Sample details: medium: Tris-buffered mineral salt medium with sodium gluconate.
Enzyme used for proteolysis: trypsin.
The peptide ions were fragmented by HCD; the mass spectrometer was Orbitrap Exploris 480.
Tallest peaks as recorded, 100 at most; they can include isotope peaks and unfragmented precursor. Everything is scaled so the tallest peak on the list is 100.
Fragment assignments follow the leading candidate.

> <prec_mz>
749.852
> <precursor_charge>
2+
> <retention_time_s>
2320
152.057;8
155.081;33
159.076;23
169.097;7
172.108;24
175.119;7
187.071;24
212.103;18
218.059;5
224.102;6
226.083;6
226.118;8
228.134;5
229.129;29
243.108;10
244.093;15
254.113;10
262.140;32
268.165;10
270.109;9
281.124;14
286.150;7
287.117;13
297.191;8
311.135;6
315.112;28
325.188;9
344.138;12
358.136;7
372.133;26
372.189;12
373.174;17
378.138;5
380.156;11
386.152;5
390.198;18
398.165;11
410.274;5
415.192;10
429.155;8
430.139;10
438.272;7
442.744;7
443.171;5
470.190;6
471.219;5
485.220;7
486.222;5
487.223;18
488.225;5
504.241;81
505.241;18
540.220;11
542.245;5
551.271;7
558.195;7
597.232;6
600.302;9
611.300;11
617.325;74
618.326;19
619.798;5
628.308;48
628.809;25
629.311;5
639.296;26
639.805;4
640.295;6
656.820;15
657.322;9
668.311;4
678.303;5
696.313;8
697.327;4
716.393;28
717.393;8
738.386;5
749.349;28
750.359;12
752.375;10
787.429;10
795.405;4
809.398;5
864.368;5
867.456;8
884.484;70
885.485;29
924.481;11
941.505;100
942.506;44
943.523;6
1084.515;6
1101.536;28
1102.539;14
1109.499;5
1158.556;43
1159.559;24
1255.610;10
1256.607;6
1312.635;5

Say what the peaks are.
y2 at 262.140, y3 at 390.198, y4 at 504.241, y5 at 617.325, y6 at 716.393, y7 at 787.429, y8 at 884.484, y8 2+ at 442.744, y9 at 941.505, y10 at 1101.536, y10 2+ at 551.271, y11 at 1158.556, y12 at 1255.610, y12 2+ at 628.308, y13 at 1312.635, y13 2+ at 656.820, b2 at 187.071, b3 at 244.093, b5 at 398.165, b6 at 558.195, b12 at 1109.499, y3-H2O at 372.189, y3-NH3 at 373.174, y5-NH3 at 600.302, y8-NH3 at 867.456, y9-NH3 at 924.481, y10-NH3 at 1084.515, y12-NH3 2+ at 619.798, b3-H2O at 226.083, b5-H2O at 380.156, b10-H2O at 864.368, a2 at 159.076, internal GP at 155.081, internal PA at 169.097, internal GPG at 212.103, internal GC[+57.0215] at 218.059, internal AGP at 226.118, internal IN at 228.134, internal NQ at 243.108, internal PAV at 268.165, internal PGC[+57.0215] at 315.112, internal GPAV at 325.188, internal NQD at 358.136, internal GPGC[+57.0215] at 372.133, internal C[+57.0215]GPA at 386.152, internal INQD at 471.219, internal PGC[+57.0215]GPA at 540.220, y4 13C at 505.241, y5 13C at 618.326, y12 2+ 13C at 628.809, y12 2+ 13C2 at 629.311, y13 2+ 13C at 657.322, y6 13C at 717.393, y8 13C at 885.485, y9 13C at 942.506, y10 13C at 1102.539, y11 13C at 1159.559, y12 13C at 1256.607

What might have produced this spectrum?
DAGPGC[+57.0215]GPAVINQDK
ID confidence: 99%

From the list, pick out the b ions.
b2, b3, b5, b6 and b12.

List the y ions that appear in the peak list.
y2, y3, y4, y5, y6, y7, y8, y9, y10, y11, y12 and y13.

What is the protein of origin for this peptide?
PhnB-like domain-containing protein (Rmet_5925, Q1LAP2), residues 42 to 56.